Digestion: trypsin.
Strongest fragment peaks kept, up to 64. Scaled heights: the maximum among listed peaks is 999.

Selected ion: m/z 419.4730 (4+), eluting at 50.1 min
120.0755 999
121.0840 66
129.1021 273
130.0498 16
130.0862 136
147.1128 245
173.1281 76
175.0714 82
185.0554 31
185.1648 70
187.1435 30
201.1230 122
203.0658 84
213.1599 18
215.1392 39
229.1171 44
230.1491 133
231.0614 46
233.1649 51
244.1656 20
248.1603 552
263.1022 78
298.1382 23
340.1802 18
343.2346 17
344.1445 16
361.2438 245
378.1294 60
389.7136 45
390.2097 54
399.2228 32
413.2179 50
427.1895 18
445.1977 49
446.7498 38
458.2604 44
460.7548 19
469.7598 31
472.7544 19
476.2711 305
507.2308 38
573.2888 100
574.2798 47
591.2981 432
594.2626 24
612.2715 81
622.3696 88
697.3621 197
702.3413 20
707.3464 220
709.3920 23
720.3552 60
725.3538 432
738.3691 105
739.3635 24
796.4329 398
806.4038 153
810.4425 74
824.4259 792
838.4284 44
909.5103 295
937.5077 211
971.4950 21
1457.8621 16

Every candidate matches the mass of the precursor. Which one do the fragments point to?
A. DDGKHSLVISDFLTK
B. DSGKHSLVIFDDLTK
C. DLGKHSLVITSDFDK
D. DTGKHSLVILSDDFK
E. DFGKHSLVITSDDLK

Option B.

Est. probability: 0.99
Peak identities: 129.1021 (y1-H2O), 130.0862 (y1-NH3), 147.1128 (y1), 173.1281 (internal SL-CO), 175.0714 (a2), 185.0554 (b2-H2O), 185.1648 (internal LV-CO), 187.1435 (internal LT-CO), 201.1230 (internal SL), 203.0658 (b2), 213.1599 (internal LV), 215.1392 (internal LT), 229.1171 (internal DL), 230.1491 (y2-H2O), 231.0614 (internal DD), 248.1603 (y2), 263.1022 (internal FD), 343.2346 (y3-H2O), 344.1445 (internal DDL), 361.2438 (y3), 378.1294 (internal FDD), 458.2604 (y4-H2O), 476.2711 (y4), 507.2308 (b5-H2O), 573.2888 (y5-H2O), 591.2981 (y5), 594.2626 (b6-H2O), 612.2715 (b6), 697.3621 (a7), 707.3464 (b7-H2O), 720.3552 (y6-H2O), 725.3538 (b7), 738.3691 (y6), 796.4329 (a8), 824.4259 (b8), 909.5103 (a9), 937.5077 (b9)